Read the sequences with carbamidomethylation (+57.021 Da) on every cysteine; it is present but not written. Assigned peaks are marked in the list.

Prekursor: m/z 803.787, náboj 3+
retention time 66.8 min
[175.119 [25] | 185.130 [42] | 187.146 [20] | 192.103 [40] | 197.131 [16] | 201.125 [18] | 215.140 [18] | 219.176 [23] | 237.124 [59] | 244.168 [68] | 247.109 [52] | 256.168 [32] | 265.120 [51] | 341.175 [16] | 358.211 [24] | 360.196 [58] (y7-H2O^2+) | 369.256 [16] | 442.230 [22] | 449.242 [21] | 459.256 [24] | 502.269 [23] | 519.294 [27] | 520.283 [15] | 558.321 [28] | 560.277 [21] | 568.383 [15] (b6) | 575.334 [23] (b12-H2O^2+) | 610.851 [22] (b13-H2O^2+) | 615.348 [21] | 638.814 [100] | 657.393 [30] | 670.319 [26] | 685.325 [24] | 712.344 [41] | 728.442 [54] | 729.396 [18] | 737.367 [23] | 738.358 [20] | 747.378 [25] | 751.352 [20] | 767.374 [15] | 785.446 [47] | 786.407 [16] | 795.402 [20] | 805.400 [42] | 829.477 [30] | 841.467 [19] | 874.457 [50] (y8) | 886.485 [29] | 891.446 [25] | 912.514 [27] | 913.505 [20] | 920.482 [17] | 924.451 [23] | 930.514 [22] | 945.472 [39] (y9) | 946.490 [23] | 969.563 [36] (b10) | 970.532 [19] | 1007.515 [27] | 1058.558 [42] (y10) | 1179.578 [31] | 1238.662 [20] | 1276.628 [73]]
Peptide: K[Methyl]GLIAAICAGPTALLAHEIGFGSK
Chance of being right: 35%
Could also be: none found
Precursor neutral mass: 2408.339 Da

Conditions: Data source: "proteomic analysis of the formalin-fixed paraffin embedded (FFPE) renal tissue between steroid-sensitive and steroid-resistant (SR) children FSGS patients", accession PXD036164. Sample: Homo sapiens. Digestion of the proteins employed trypsin. The peptide ions were fragmented by HCD; the mass spectrometer was Q Exactive HF.